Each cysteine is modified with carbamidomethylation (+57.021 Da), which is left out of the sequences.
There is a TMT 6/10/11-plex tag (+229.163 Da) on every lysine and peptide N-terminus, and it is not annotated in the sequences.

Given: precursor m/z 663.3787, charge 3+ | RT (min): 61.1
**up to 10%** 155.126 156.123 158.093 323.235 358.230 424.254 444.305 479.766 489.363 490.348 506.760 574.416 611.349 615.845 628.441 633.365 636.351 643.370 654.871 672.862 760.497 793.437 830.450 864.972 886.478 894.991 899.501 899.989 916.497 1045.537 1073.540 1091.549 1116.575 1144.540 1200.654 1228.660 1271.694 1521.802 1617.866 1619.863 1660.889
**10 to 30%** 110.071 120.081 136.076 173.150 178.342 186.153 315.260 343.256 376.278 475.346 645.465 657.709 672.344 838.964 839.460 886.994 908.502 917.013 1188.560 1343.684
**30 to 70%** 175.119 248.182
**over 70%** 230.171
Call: LTYTQQLEDLKR and a sodium ion in place of a proton (+21.982 Da), position not fixed by the fragments, 40%
Assigned peaks: tag ion at 230.17 | y1 at 175.12 | y3 at 645.47 | b9 at 1343.68 | b1 at 343.26 | immonium Y at 136.08 | parent-NH3+++ at 657.71 | a1 at 315.26 | y3++ at 323.24 | y1-NH3 at 158.09 | b2 at 444.31 | a8 at 1200.65 | y3-NH3 at 628.44 | b8 at 1228.66 | y4 at 760.50

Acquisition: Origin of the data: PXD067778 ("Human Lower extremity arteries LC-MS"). The sample analysed here came from Homo sapiens. Recorded for this sample: material: lower extremity artery. The proteins were cleaved with trypsin. Precursors were fragmented using HCD; instrument: TripleTOF 5600.